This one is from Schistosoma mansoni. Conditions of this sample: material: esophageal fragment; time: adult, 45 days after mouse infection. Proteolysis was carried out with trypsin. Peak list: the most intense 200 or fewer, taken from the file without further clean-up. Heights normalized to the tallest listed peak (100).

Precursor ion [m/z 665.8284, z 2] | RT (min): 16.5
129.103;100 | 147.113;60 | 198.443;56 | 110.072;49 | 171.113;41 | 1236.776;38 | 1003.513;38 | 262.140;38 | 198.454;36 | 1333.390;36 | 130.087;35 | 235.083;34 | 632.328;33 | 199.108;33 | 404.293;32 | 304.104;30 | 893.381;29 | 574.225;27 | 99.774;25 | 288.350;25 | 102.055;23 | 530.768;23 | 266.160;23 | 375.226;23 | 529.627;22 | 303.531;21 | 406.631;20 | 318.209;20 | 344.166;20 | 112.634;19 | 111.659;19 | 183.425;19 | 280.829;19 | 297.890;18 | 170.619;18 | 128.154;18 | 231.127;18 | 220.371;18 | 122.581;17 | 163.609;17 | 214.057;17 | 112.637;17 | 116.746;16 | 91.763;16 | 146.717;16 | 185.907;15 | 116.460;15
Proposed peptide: TPENEKQEIDK
ID confidence: secure
PTMs: none
Formula: C55H91N15O23
Theoretical neutral mass: 1329.6412 Da
Cleavages seen: 6 of 10
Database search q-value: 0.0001
Measured neutral mass: 1329.642 Da
What each peak is:
m/z 102.055: immonium E
m/z 129.103: y1-H2O+
m/z 130.087: y1-NH3+
m/z 147.113: y1+
m/z 171.113: a2+
m/z 199.108: b2+
m/z 262.140: y2+
m/z 375.226: y3+
m/z 632.328: y5+
m/z 1003.513: y8+